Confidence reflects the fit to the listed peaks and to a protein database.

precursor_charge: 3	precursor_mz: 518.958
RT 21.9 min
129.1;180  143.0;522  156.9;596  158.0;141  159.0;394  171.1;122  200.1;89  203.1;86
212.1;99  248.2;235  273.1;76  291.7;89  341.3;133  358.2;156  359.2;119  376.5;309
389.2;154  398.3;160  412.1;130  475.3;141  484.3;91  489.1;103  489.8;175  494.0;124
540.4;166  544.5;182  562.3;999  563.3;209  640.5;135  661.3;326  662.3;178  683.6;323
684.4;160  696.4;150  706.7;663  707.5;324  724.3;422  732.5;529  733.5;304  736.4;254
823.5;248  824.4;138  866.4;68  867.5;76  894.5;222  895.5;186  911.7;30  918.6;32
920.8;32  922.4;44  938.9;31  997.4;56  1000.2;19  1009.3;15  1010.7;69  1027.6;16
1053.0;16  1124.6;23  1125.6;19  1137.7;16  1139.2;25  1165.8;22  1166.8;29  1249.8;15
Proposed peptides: {"AAPRSGPSVAVSVQTK": "99%"}
Modified residues: none
Formula: C66H115N21O22
Monoisotopic mass: 1553.8526 Da
Intensity explained: 53%
Bond coverage: 9 of 15
Protein's organism: Mus musculus
Observed mass: 1553.852 Da
Ion assignments:
| m/z | ion |
|---|---|
| 129.1 | y1-H2O |
| 143.0 | b2 |
| 212.1 | a3 |
| 248.2 | y2 |
| 358.2 | y3-H2O |
| 412.1 | b9^2 |
| 475.3 | y4 |
| 540.4 | b6 |
| 562.3 | y5 |
| 563.3 | y5+i |
| 661.3 | y6 |
| 662.3 | y6+i |
| 706.7 | y14^2 |
| 724.3 | b8 |
| 732.5 | y7 |
| 733.5 | y7+i |
| 823.5 | b9 |
| 824.4 | b9+i |
| 894.5 | b10 |
| 918.6 | y9 |

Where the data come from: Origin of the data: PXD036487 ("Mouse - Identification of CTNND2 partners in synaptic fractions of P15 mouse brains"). Species: Mus musculus. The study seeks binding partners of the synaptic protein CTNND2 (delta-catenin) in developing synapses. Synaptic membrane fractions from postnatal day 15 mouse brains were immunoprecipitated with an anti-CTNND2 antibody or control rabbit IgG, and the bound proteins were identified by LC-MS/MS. Recorded for this sample: strain: Swiss; material: brain synaptic membrane fraction; time: postnatal day 15. The peptides come from proteins digested with trypsin. Instrument used: Orbitrap Fusion. Fragmentation used: HCD. Expect fragment mass errors of up to 0.5 m/z.